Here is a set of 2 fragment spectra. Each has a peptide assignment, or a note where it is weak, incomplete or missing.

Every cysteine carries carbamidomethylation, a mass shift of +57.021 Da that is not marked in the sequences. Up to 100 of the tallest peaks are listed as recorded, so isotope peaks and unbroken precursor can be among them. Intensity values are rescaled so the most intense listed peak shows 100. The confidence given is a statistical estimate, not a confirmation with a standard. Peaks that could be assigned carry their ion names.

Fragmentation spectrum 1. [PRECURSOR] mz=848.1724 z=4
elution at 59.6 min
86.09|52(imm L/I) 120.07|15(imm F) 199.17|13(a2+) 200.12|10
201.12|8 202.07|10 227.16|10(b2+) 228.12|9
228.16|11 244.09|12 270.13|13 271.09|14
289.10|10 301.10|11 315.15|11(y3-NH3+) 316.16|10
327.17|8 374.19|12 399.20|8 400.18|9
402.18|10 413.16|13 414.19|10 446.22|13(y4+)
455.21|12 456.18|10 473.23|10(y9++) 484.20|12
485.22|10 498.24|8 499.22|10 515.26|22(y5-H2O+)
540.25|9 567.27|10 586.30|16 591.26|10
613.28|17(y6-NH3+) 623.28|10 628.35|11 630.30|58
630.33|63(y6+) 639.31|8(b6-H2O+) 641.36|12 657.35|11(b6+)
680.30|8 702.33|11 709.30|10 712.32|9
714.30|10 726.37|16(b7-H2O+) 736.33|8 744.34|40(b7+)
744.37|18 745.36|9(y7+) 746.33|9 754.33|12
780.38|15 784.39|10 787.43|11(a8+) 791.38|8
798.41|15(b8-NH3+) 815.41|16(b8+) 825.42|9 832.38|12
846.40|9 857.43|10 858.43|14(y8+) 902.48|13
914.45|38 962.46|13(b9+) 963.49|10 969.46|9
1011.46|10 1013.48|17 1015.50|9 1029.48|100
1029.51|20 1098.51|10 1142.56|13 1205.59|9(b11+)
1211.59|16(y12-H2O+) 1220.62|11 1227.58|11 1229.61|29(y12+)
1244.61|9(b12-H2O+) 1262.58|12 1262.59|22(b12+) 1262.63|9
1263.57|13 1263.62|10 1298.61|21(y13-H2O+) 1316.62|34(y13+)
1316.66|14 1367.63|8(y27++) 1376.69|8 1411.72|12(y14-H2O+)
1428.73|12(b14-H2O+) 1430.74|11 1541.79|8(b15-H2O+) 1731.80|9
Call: LLSNTQSAFDQGIALSSNIISAVNSLN(deam)PSNNAK
How sure: good, 85%
Could also be: none
Cleavages seen: 14 of 32

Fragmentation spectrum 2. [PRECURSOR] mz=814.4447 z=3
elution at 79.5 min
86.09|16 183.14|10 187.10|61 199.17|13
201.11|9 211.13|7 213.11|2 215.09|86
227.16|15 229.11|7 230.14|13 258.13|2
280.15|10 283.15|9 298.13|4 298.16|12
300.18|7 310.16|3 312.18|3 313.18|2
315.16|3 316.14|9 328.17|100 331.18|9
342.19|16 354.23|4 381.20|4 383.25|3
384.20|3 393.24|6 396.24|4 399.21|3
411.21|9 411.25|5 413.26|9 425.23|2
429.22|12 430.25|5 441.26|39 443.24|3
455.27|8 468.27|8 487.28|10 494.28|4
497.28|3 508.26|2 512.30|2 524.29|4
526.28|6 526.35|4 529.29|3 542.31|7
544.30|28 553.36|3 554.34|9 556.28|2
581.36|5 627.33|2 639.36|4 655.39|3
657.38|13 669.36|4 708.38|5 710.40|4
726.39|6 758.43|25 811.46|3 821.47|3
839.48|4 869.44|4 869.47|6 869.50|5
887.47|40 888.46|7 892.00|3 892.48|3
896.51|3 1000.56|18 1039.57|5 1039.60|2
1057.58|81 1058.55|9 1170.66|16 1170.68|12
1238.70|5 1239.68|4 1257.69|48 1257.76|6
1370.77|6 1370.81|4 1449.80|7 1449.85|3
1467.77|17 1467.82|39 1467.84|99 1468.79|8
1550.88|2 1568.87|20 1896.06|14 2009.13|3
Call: no reliable match

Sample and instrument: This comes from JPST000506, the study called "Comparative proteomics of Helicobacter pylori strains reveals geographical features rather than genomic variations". Conditions of this sample: organism: Helicobacter pylori. For digestion, trypsin was used. Fragment m/z values are accurate only to about 0.5.